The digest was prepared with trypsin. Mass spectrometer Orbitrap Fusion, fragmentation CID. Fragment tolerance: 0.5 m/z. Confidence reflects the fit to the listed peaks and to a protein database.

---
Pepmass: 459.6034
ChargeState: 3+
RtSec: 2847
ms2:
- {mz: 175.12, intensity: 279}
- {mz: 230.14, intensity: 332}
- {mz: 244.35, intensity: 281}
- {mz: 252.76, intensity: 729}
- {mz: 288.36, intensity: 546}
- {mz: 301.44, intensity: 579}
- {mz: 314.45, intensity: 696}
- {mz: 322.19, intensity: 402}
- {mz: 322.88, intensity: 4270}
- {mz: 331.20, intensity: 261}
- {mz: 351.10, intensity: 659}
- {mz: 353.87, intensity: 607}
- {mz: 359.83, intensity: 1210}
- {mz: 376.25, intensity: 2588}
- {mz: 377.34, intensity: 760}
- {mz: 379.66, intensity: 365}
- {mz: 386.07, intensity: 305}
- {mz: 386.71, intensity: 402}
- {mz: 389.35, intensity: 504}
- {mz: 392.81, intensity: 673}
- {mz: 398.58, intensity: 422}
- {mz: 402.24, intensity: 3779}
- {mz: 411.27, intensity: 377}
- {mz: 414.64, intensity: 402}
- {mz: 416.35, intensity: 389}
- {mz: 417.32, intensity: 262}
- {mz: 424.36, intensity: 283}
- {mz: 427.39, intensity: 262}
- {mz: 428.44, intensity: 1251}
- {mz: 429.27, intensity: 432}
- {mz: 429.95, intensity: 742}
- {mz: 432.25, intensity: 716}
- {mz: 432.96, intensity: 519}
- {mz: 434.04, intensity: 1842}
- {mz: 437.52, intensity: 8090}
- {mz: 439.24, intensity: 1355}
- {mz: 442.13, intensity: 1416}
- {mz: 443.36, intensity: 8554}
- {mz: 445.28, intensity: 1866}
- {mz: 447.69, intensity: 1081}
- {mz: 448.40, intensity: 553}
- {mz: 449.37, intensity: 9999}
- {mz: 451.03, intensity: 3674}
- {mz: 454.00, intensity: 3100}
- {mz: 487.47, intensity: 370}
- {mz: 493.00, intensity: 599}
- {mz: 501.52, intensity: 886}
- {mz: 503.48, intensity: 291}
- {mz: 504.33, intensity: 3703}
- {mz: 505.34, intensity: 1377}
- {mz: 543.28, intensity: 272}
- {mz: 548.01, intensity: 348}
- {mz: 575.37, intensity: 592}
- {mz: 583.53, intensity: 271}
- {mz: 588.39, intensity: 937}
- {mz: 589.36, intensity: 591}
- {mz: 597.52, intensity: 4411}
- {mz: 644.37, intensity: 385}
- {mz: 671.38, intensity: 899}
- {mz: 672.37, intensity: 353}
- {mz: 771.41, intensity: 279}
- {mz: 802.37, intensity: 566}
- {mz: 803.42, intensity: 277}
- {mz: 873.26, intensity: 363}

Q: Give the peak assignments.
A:
331.20	a1
353.87	y4^2+
376.25	y1
377.34	y1 13C
428.44	b6-H2O^2+
437.52	b6^2+
454.00	precursor-H2O^3+
501.52	b7^2+ or y7-NH3^2+
504.33	y2
505.34	y2 13C
575.37	y3
671.38	b4
672.37	b4 13C
802.37	b5
803.42	b5 13C

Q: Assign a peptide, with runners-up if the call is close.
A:
1. [+229.1629]-EVVNMAQK[+229.1629] | fairly high